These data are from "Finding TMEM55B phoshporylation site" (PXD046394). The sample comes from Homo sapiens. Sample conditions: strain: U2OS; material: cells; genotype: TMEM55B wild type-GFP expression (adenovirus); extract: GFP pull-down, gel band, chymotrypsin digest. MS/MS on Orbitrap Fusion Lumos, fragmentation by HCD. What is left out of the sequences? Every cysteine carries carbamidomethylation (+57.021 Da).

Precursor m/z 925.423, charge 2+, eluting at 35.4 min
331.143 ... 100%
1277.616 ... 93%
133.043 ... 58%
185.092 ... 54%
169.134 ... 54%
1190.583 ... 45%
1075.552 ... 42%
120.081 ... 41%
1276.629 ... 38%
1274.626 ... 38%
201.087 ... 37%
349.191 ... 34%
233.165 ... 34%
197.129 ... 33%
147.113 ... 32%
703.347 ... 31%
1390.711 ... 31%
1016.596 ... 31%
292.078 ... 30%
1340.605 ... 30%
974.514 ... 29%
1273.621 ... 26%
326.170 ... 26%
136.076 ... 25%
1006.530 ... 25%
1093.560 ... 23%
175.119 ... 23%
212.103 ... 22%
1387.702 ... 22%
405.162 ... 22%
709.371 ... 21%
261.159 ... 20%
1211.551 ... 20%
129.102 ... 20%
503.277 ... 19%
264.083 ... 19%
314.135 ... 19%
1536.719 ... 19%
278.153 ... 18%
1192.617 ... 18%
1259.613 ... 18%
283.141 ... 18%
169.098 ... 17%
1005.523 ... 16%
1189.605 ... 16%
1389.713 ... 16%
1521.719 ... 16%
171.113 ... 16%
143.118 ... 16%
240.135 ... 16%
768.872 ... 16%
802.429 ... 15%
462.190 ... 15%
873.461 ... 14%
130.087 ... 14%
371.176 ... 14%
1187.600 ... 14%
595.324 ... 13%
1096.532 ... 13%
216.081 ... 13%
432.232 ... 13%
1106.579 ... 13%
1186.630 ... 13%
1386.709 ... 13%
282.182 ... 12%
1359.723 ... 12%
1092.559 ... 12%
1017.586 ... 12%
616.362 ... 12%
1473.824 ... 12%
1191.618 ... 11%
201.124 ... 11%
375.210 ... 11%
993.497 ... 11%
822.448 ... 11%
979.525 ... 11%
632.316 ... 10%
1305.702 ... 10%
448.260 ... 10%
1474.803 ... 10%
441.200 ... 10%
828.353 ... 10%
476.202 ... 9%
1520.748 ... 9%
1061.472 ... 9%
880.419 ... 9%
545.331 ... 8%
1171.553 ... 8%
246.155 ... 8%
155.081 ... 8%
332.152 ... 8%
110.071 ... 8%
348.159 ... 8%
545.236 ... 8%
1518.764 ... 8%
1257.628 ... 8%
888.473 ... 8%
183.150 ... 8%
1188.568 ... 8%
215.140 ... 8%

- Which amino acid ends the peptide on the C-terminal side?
  K = lysine.

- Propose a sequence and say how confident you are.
  #1 [+42.0106]-AAEPVEDNCINFVAMK, probability 99%

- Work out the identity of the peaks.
  * 133.043 = Imm-C(cam)
* 185.092 = b2
* 120.081 = Imm-F
* 349.191 = y3
* 147.113 = y1
* 1340.605 = y11
* 709.371 = y6
* 1211.551 = y10
* 129.102 = y1-H2O
* 314.135 = b3
* 1536.719 = y13
* 278.153 = y2
* 768.872 = y13²⁺
* 130.087 = y1-NH3
* 595.324 = y5
* 1096.532 = y9
* 822.448 = y7
* 448.260 = y4
Further peaks fit a co-eluting peptide: AVCMLSNTTAVAEAWAR (2+), giving b2 171.113, y1 175.119, y2 246.155, b3 331.143, y4 503.277, y5 632.316, y8 873.461, y10 1075.552, y11 1189.605, y12 1276.629, y13 1389.713, y14 1520.748